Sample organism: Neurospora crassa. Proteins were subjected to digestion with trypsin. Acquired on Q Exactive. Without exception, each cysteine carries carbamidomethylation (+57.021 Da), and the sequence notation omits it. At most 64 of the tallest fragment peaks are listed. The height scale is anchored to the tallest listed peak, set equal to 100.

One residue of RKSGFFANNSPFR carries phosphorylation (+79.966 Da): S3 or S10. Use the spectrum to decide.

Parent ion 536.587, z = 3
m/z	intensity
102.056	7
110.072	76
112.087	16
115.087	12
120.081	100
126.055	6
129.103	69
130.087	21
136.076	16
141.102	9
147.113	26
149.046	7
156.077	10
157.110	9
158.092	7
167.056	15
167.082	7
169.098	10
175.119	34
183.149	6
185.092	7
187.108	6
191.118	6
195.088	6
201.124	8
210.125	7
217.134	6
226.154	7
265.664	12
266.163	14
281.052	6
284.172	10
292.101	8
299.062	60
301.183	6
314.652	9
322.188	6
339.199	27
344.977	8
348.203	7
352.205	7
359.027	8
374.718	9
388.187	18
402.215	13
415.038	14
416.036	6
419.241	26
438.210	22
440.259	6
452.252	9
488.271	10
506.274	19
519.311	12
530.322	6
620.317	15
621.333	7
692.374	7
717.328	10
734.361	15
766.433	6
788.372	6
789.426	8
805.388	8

Fits S3, not S10: y4 at 506.274, y5 at 620.317 and y6 at 734.361. The modification is placed on S3, which gives RKS[+79.9663]GFFANNSPFR.

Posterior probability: 99%
What each peak is:
112.087 immonium R-NH3
120.081 immonium F
157.110 y1-H2O
158.092 y1-NH3
175.119 y1
210.125 y3^2
322.188 y2
402.215 y3-NH3
419.241 y3
506.274 y4
620.317 y5
717.328 b12^2
734.361 y6
788.372 y7-NH3